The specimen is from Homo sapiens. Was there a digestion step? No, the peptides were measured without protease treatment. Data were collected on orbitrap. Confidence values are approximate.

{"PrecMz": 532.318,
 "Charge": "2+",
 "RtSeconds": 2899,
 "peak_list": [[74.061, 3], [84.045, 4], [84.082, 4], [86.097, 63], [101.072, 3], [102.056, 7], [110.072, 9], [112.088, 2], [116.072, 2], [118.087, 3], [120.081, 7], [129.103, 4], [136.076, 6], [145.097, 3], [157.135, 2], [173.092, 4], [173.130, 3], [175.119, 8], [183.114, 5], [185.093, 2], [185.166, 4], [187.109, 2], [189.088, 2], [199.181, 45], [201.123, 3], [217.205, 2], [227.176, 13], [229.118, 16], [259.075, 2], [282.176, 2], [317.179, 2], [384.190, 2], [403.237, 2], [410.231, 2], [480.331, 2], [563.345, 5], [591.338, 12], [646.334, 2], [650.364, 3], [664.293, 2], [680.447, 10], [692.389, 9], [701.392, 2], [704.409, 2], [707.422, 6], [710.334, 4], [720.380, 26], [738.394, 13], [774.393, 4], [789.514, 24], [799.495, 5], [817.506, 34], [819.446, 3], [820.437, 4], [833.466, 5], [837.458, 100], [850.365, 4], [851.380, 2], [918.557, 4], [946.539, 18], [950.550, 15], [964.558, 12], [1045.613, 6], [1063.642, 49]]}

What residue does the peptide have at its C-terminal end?
Valine, V.

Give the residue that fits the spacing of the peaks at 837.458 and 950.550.
The separation is 113.092, consistent with leucine or isoleucine (L/I) at residue mass 113.084.

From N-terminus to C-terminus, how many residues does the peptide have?
The peptide is 9 residues long.

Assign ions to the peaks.
84.045	imm. E-H2O
86.097	imm. L/I
102.056	imm. E
110.072	imm. H
112.088	imm. R-NH3
118.087	y1
173.130	IS-CO internal
183.114	IS-H2O internal
199.181	a2
201.123	IS internal
227.176	b2
229.118	y2-H2O
384.190	y3
410.231	y7-H2O(2+)
480.331	b4
591.338	PRISH internal
680.447	b6
720.380	PRISHE internal
789.514	a7
799.495	b7-H2O
817.506	b7
819.446	y7-H2O
820.437	y7-NH3
837.458	y7
918.557	a8
946.539	b8
950.550	y8

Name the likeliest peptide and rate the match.
ILPRISHEV
Posterior probability: 99%

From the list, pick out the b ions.
b2, b4, b6, b7 and b8.

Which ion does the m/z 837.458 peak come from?
That peak, m/z 837.458, is y7: the last 7 residues (PRISHEV), charge 1+.

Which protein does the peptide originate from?
WD repeat-containing protein 81 (WDR81, Q562E7), residues 1364 to 1372.

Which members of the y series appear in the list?
y1, y3, y7 and y8.